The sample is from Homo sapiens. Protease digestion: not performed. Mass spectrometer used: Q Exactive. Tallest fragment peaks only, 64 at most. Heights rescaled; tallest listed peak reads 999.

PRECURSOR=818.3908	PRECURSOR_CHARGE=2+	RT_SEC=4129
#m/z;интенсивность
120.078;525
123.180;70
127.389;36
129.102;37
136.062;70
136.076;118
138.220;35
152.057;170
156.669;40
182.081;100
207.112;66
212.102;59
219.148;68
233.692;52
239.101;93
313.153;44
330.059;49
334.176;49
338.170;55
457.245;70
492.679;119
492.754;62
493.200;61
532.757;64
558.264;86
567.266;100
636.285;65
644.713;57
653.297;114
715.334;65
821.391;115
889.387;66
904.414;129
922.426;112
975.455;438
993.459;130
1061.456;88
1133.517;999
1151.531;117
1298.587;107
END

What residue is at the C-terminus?
Tyrosine, Y.

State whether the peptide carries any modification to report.
No, there is none to report.

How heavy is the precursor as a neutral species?
Applying (m/z − 1.00728) × 2 yields 1634.767 Da.

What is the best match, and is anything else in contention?
YPYAASPATAASFVGY
Conf.: 0.99

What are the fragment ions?
1133.517 = b12-H2O, 120.078 = imm F, 975.455 = b10-H2O, 993.459 = b10, 904.414 = b9-H2O, 136.076 = imm Y, 1151.531 = b12, 821.391 = b8, 653.297 = b6, 922.426 = b9, 1298.587 = b13, 182.081 = y1, 239.101 = y2, 338.170 = y3, 334.176 = SFV internal

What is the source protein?
RNA-binding protein 38 (RBM38, Q9H0Z9), residues 190 to 205.